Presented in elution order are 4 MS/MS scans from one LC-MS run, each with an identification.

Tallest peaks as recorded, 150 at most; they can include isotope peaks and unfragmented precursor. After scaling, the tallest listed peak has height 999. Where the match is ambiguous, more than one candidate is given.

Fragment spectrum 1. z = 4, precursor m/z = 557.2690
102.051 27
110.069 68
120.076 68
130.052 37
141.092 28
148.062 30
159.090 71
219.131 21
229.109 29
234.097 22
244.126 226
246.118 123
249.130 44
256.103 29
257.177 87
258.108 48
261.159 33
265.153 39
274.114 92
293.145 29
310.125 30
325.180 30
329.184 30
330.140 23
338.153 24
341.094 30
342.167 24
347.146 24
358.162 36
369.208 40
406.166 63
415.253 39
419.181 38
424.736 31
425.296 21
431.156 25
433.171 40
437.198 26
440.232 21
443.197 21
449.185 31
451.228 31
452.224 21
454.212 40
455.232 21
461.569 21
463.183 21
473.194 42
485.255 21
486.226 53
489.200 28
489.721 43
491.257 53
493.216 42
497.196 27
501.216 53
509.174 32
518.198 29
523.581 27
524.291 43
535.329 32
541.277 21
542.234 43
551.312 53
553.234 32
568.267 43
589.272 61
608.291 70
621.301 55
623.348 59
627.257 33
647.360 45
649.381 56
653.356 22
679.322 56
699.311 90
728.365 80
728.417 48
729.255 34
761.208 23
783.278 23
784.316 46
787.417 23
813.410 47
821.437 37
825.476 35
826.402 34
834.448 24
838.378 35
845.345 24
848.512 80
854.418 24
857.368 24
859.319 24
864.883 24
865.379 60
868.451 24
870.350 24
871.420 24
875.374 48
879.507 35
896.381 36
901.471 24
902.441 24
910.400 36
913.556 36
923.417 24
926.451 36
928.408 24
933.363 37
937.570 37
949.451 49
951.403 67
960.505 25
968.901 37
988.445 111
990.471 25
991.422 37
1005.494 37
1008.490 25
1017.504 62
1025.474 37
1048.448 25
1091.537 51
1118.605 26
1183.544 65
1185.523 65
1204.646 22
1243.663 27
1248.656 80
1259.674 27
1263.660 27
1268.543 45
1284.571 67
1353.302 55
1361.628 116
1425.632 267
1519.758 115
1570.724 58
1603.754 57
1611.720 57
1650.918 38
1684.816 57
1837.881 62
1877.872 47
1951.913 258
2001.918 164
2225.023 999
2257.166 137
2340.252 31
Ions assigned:
- imm(H), 110.07
- y1-H2O, 130.05
- y1, 148.06
- imm(W), 159.09
- a2, 246.12
- b2-H2O, 256.10
- b2, 274.11
- b6 2+, 433.17
- y8-NH3 2+, 486.23
- b7 2+, 489.72
- b4, 542.23
- y9 2+, 568.27
- y5-H2O, 623.35
- y6, 728.37
- b6, 865.38
- b13 2+, 871.42
- y14-H2O 2+, 902.44
- y8, 988.45
- b8, 1091.54
- y11, 1361.63
- y13, 1684.82
Leading candidate: SWMHHWLLFEMSRHSLE
Confidence: 99%
PTMs: none; Backbone bonds with an ion: 9 of 16; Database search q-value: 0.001

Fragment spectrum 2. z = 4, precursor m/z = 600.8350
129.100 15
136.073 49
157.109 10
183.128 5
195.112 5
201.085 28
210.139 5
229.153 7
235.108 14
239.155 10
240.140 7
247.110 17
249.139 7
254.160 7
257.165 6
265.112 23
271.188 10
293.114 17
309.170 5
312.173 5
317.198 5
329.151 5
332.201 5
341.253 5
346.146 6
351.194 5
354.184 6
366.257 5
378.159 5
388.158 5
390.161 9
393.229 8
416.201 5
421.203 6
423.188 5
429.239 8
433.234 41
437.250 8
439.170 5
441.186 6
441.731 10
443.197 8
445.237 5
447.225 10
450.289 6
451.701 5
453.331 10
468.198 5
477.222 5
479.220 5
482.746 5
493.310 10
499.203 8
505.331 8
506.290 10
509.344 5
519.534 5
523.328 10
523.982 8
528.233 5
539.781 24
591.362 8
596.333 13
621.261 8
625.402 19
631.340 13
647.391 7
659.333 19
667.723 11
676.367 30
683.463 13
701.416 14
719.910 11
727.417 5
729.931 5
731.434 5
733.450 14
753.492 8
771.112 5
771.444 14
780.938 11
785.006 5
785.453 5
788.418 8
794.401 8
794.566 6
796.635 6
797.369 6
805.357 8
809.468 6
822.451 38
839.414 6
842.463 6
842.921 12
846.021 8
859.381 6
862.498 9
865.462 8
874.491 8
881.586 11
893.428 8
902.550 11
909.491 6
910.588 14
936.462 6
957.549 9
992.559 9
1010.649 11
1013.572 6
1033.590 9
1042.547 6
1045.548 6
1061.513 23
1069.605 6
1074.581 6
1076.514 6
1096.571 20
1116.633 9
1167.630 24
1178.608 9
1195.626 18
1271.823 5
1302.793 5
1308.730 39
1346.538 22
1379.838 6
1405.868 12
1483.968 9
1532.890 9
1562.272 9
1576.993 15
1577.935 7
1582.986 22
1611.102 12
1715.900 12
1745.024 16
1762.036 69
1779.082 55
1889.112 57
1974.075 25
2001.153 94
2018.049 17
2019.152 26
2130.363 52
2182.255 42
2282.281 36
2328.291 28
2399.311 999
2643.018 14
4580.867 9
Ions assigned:
- imm(Y), 136.07
- b2 2+, 157.11
- y2-H2O, 201.09
- b3-NH3, 433.23
- b7-NH3 2+, 447.23
- b9-H2O 2+, 539.78
- precursor-H2O 4+, 596.33
- b5-NH3, 659.33
- b5, 676.37
- b19 3+, 771.11
- b19 3+ 13C, 771.44
- b13-NH3 2+, 780.94
- b6, 839.41
- b14 2+, 846.02
- b7-NH3, 893.43
- y9-H2O, 1074.58
- b9, 1096.57
- a10, 1167.63
- b10-NH3, 1178.61
- b10, 1195.63
- b11, 1308.73
- b13, 1577.94
- b15-NH3, 1745.02
- b15, 1762.04
- b17-H2O, 2001.15
- b17, 2019.15
- b18, 2182.26
Leading candidate: RRHPEYAVSVLLRLAKEYEA
Confidence: 90%
PTMs: none; Backbone bonds with an ion: 12 of 19; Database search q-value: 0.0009

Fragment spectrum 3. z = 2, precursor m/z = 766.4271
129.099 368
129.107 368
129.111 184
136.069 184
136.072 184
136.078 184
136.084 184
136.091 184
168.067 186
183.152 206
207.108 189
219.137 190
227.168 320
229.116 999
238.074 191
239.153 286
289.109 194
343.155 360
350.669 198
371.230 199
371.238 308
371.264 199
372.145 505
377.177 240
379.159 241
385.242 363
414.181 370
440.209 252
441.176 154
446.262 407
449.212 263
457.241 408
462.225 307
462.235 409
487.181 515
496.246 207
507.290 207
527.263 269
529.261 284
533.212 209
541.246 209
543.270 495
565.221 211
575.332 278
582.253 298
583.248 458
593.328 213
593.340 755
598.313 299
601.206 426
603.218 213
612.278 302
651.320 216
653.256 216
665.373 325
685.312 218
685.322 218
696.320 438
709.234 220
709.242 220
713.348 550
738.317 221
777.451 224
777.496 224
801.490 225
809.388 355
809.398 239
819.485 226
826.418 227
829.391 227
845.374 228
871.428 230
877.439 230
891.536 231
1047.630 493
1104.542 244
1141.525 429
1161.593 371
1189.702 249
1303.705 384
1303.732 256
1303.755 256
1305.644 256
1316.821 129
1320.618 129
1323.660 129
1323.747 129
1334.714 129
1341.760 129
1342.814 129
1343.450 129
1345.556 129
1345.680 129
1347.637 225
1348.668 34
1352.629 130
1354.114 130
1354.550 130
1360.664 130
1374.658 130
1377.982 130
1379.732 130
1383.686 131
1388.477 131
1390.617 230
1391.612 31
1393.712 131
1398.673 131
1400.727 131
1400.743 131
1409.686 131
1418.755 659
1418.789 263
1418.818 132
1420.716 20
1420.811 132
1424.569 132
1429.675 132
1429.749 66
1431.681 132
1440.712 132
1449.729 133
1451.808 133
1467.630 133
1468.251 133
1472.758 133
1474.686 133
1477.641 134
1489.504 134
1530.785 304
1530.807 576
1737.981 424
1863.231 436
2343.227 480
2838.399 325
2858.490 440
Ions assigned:
- b2, 229.12
- b3, 343.16
- y3-H2O, 371.23
- y4, 446.26
- int(FGKE), 462.24
- y5-H2O, 575.33
- b6-H2O, 582.25
- b6-NH3, 583.25
- y5, 593.33
- b7-NH3, 696.32
- b7, 713.35
- y7-H2O, 801.49
- b8-NH3, 809.40
- y7, 819.49
- b8, 826.42
- y9, 1047.63
- y11, 1189.70
- y12, 1303.73
- b13-NH3, 1383.69
- b13, 1400.74
- y13, 1418.76
Leading candidate: IDNAADLLIFGKEL
Confidence: 99%
PTMs: none; Backbone bonds with an ion: 9 of 13; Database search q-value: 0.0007

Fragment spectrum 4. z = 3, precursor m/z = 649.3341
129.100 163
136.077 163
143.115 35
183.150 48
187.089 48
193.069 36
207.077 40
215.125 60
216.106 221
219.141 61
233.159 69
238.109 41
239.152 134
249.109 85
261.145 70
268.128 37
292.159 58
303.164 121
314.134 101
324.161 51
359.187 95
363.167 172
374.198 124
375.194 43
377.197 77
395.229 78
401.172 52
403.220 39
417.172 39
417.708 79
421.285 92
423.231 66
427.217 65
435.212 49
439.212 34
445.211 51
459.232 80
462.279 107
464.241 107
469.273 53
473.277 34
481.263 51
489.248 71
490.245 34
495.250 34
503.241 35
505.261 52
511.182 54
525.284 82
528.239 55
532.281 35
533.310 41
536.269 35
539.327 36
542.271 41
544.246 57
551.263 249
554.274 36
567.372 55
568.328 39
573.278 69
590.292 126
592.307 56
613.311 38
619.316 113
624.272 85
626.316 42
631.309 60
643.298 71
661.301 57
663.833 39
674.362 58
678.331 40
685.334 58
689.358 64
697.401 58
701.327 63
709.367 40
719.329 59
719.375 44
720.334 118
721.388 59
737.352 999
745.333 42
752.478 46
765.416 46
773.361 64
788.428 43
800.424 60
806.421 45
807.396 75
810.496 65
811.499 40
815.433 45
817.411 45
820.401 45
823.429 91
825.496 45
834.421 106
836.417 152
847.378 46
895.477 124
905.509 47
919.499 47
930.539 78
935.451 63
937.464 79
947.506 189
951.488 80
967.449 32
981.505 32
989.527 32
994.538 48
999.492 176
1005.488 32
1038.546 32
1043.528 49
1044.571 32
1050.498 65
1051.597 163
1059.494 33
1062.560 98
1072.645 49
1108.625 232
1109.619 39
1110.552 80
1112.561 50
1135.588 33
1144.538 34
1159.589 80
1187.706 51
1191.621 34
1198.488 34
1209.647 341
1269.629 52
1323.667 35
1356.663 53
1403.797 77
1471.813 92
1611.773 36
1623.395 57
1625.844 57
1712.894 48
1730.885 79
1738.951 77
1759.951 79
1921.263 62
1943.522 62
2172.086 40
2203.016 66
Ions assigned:
- imm(Y), 136.08
- b2, 216.11
- y2, 249.11
- int(SSK), 303.16
- y3-H2O, 359.19
- b3, 363.17
- y3, 377.20
- b4-NH3, 459.23
- y4, 464.24
- int(PIYV), 473.28
- int(WSSK), 489.25
- int(WSSK) 13C, 490.25
- y5, 551.26
- b5-NH3, 573.28
- b5, 590.29
- a6, 709.37
- b6-H2O, 719.33
- b6-NH3, 720.33
- b6, 737.35
- a7, 806.42
- b7-NH3, 817.41
- b7, 834.42
- y7, 836.42
- a8, 919.50
- b8, 947.51
- y8-H2O, 981.51
- y8, 999.49
- b9, 1110.55
- y9, 1112.56
- b10-H2O, 1191.62
- b10, 1209.65
- y11, 1356.66
- y14-H2O, 1712.89
- y14, 1730.89
Leading candidate: SQFINFPIYVWSSKTE
Confidence: 99%
PTMs: none; Backbone bonds with an ion: 12 of 15; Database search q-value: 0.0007

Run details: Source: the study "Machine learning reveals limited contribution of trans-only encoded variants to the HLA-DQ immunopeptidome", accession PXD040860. Species: Homo sapiens. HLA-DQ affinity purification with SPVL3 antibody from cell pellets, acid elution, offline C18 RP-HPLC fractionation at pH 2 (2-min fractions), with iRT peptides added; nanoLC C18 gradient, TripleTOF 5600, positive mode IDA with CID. The sample: run type: fraction series; strain: IHW09013; material: HLA-homozygous B lymphoblastoid cells; medium: RPMI with 15% fetal bovine serum and sodium pyruvate; extract: HLA-DQ-bound peptides (SPVL3 antibody affinity eluate); fraction: RP-HPLC fraction 26. A protease was not used on the sample before the peptides were measured. Mass spectrometer used: TripleTOF 5600.